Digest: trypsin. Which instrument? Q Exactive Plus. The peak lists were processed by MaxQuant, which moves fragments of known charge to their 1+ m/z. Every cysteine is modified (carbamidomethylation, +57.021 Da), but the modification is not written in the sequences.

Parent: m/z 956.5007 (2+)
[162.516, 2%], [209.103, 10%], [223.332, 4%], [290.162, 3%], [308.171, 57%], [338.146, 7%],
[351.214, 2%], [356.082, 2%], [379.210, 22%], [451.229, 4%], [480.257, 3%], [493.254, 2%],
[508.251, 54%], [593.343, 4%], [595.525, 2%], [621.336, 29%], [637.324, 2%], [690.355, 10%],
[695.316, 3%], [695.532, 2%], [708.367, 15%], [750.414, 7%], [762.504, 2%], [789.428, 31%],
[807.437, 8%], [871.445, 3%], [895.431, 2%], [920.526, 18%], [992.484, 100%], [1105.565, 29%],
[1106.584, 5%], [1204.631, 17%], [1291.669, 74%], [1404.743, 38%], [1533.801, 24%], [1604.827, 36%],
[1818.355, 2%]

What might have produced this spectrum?
AVHAEISVIPVTGSTSMGR [99%]

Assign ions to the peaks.
209.103	int. HA
290.162	b3-18
308.171	b3
338.146	int. HAE
351.214	a4
379.210	b4
451.229	int. HAEI
480.257	a5
508.251	b5
593.343	a6
621.336	b6
637.324	y13-18^2
690.355	b7-18
695.316	y7
708.367	b7
789.428	b8-18
807.437	b8
871.445	y17^2
895.431	y9
920.526	b9
992.484	y10
1105.565	y11
1204.631	y12
1291.669	y13
1404.743	y14
1533.801	y15
1604.827	y16